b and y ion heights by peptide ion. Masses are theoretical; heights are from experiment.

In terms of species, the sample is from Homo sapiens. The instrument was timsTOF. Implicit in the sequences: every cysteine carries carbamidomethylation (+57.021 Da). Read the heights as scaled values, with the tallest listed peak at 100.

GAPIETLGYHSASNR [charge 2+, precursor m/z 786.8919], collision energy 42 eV
[339.203,32] b4,
[376.194,67] y3,
[447.231,45] y4,
[534.263,82] y5,
[569.293,47] b6,
[671.322,81] y6,
[682.377,100] b7,
[739.398,77] b8,
[834.385,22] y7,
[891.407,78] y8,
[1004.491,42] y9,
[1105.538,64] y10,
[1234.581,47] y11

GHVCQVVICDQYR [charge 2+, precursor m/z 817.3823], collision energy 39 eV
[454.187,100] b4,
[466.241,61] y3,
[741.298,56] y5,
[780.382,47] b7,
[854.383,83] y6,
[953.451,56] y7,
[1180.578,38] y9,
[1340.609,51] y10

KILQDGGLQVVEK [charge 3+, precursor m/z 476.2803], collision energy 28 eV
[375.224,29] y3,
[474.292,16] y4,
[598.356,26] b5,
[602.351,27] y5,
[712.399,68] b7,
[715.435,37] y6,
[772.456,100] y7,
[825.483,52] b8,
[829.478,56] y8

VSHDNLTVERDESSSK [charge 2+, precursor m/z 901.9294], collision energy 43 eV
[537.251,66] y5,
[553.237,83] b5,
[666.321,59] b6,
[767.368,100] b7,
[808.380,65] y7,
[1137.538,54] y10,
[1395.650,69] b12

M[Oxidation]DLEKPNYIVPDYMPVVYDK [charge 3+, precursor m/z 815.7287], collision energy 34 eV
[376.154,23] b3,
[425.203,35] y3,
[504.229,60] b8²⁺,
[560.771,62] b9²⁺,
[610.305,10] b10²⁺,
[613.792,100] y10²⁺,
[623.340,19] y5,
[633.291,27] b5,
[720.393,24] y6,
[801.400,4] y13²⁺,
[844.387,23] b7,
[851.433,29] y7,
[1007.450,26] b8,
[1120.534,12] b9,
[1129.523,16] y9,
[1219.603,18] b10,
[1226.576,10] y10,
[1325.645,8] y11

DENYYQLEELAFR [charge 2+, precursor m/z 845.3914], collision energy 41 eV
[245.077,23] b2,
[322.187,30] y2,
[359.120,26] b3,
[393.224,36] y3,
[506.309,55] y4,
[522.183,43] b4,
[635.351,25] y5,
[685.246,31] b5,
[764.394,100] y6,
[813.305,54] b6,
[877.478,53] y7,
[926.389,11] b7,
[1005.536,37] y8,
[1168.600,50] y9,
[1331.663,21] y10

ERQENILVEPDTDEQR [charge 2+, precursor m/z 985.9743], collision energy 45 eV
[432.220,67] y3,
[543.252,72] b4,
[648.295,67] y5,
[860.374,67] y7,
[1111.574,100] b9

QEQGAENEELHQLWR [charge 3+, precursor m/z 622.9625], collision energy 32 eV
[258.108,78] b2,
[361.198,49] y2,
[386.167,37] b3,
[426.746,61] y6²⁺,
[474.282,36] y3,
[491.267,59] y7²⁺,
[555.788,84] y8²⁺,
[602.341,43] y4,
[612.810,77] y9²⁺,
[677.331,78] y10²⁺,
[712.849,84] y11²⁺,
[739.400,100] y5,
[741.360,48] y12²⁺,
[805.390,57] y13²⁺,
[852.484,47] y6,
[981.526,44] y7,
[1110.569,36] y8,
[1224.612,38] y9

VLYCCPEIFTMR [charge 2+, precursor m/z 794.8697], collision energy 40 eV
[407.207,57] y3,
[554.276,89] y4,
[667.360,80] y5,
[696.284,73] b5,
[893.455,100] y7,
[1035.464,43] b8,
[1053.486,29] y8,
[1213.516,38] y9

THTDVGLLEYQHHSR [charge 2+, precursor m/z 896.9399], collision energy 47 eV
[554.257,79] b5,
[611.278,76] b6,
[724.362,56] b7,
[827.391,33] y6,
[837.446,100] b8,
[956.433,80] y7,
[1069.517,67] y8,
[1239.623,79] y10

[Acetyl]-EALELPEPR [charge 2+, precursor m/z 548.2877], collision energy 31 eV
[356.182,76] b3,
[401.214,69] y3,
[485.224,59] b4,
[611.351,62] y5,
[695.361,19] b6,
[740.394,100] y6,
[853.478,34] y7

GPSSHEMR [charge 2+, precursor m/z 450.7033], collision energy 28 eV
[306.159,86] y2,
[435.202,72] y3,
[572.261,78] y4,
[659.293,53] y5,
[746.325,100] y6